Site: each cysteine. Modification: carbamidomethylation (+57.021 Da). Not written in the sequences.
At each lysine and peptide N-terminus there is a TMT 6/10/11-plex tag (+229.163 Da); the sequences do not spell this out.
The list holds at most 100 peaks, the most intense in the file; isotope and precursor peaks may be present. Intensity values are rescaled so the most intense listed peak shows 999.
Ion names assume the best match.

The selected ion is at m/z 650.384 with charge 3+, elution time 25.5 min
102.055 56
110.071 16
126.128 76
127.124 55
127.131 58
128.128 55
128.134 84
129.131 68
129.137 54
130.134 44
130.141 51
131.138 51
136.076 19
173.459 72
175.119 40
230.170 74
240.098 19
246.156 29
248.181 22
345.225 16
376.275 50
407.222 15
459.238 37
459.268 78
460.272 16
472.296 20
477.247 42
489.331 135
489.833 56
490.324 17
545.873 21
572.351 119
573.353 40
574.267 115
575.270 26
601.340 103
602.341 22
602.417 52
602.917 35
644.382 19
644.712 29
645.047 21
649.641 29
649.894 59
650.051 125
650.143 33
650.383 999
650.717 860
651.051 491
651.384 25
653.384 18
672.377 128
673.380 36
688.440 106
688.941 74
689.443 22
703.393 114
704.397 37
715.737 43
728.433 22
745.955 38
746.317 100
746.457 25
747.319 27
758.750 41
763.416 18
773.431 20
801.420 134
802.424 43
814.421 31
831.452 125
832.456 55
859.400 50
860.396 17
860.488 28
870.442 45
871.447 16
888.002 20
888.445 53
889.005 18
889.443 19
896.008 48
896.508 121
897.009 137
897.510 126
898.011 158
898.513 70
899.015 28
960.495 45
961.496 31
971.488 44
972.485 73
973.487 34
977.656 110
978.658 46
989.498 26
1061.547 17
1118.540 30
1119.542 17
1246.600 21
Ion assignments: 376.275 y1, 977.656 y4, 489.331 y4(2+), 545.873 y5(2+), 602.417 y6(2+), 688.440 y8(2+), 745.955 y9(2+), 459.238 b2, 574.267 b3, 746.317 b5, 859.400 b6, 972.485 b7, 644.382 precursor-H2O(3+), 644.712 precursor-NH3(3+), 650.383 precursor(3+), 230.170 cleaved tag, 126.128 reporter, 127.124 reporter, 127.131 reporter, 128.128 reporter, 128.134 reporter, 129.131 reporter, 129.137 reporter, 130.134 reporter, 130.141 reporter, 131.138 reporter, 489.833 y4(2+)+i, 575.270 b3+i, 602.917 y6(2+)+i, 645.047 precursor-NH3(3+)+i, 650.717 precursor(3+)+i, 651.051 precursor(3+)+2i, 651.384 precursor(3+)+3i, 688.941 y8(2+)+i, 689.443 y8(2+)+2i, 746.457 y9(2+)+i, 747.319 b5+i, 860.396 b6+i, 973.487 b7+i, 978.658 y4+i
Suggested sequence: NDN(deam)GDLLPFKK - near certain, 99%
Modifications: deamidation on N3; Chemical formula: C80[13C]12H148N17[15N]3O25; Monoisotopic mass: 1948.1238 Da; Share of listed intensity explained: 59%; Cleavages seen: 6 of 10; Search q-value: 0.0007; Order taken from the database: N1-D2, G4-D5, P8-K10

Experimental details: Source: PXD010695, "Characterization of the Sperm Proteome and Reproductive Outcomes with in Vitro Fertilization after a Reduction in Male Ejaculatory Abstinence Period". The sample was prepared from Homo sapiens. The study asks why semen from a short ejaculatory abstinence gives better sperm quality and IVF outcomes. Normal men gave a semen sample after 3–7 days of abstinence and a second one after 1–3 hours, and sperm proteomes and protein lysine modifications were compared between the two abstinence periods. Conditions of this sample: material: sperm from semen; clinical group: normal. The peptides result from digestion with trypsin. Note that the data were acquired on Orbitrap Fusion with HCD fragmentation.